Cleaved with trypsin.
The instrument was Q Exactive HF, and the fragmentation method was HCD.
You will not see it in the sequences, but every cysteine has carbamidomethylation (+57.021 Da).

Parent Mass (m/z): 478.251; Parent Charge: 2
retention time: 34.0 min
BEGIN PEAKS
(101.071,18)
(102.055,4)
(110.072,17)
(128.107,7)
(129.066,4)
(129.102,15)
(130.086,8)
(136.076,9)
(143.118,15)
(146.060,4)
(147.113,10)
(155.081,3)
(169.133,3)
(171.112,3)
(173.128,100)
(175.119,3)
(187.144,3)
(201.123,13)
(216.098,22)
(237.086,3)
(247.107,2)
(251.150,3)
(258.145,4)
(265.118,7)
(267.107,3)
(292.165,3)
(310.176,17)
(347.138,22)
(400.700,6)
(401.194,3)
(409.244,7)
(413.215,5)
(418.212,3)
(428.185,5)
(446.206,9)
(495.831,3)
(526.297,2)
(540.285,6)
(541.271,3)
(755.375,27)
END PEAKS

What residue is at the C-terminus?
Lysine (K).

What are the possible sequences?
TVSQMVYK (99%)

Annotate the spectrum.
{"147.11": "y1", "310.18": "y2", "409.24": "y3", "540.29": "y4", "755.38": "y6", "201.12": "b2", "129.10": "y1-H2O", "130.09": "y1-NH3", "292.17": "y2-H2O", "173.13": "a2", "216.10": "SQ internal", "347.14": "SQM internal", "446.21": "VSQM internal", "101.07": "imm(Q)", "136.08": "imm(Y)"}